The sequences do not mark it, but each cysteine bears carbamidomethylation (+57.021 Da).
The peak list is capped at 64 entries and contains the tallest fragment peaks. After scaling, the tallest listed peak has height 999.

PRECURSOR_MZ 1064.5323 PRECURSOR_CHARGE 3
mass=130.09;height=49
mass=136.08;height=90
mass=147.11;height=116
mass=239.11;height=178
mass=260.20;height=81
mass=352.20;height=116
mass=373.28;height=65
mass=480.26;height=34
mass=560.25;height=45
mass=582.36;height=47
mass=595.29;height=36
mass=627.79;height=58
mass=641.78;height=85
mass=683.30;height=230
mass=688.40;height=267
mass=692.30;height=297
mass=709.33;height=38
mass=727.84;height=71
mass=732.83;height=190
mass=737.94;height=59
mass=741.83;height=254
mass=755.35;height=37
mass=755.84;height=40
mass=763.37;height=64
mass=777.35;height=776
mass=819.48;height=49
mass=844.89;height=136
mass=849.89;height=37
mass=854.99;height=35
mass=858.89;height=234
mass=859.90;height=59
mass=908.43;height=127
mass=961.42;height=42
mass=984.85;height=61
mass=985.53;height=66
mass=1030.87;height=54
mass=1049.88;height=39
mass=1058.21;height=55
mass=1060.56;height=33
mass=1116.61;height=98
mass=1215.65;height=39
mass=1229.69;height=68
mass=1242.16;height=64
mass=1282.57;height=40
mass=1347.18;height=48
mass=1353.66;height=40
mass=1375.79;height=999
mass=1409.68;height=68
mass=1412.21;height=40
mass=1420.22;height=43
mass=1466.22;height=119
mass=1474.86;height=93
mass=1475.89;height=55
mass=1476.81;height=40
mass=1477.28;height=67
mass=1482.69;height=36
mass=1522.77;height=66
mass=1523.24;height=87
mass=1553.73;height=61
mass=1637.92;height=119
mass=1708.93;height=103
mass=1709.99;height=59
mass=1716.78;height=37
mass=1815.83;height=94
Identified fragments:
130.09,y1-NH3
136.08,immonium Y
147.11,y1
239.11,b2
260.20,y2
352.20,b3
373.28,y3
480.26,b4
560.25,b10++
582.36,y10++
595.29,b5
641.78,b11++
683.30,b12-H2O++
688.40,y12++
692.30,b12++
709.33,b6
732.83,b13-H2O++
737.94,y13++
741.83,b13++
777.35,b14++
819.48,y14++
849.89,b15-H2O++
854.99,y15++
858.89,b15++
908.43,b16++
961.42,b8
984.85,y26+++
1058.21,prec-H2O+++
1282.57,b11
1347.18,y24-H2O++
1375.79,y12
1409.68,b25++
1420.22,y25++
1466.22,b26++
1474.86,y13
1522.77,b27++
1553.73,b14
1637.92,y14
1708.93,y15
1716.78,b15
1815.83,b16
Best match: THIQDNHDGTYTVAYVPDVTGRYTILIK at M+1 0.90
Modifications: none | Elemental formula: C143H220N38O45 | Calculated monoisotopic mass: 3189.6095 Da | Explained intensity: 81% | Source protein: Filamin-A (FLNA, P21333) | Residues: 1594-1621 | Order not fixed by the main ion series: T1-H2, H7-D8, G9-T10, P17-D18, V19-I25

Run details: The sample material stems from Homo sapiens. For digestion, trypsin was used. Fragmentation | HCD.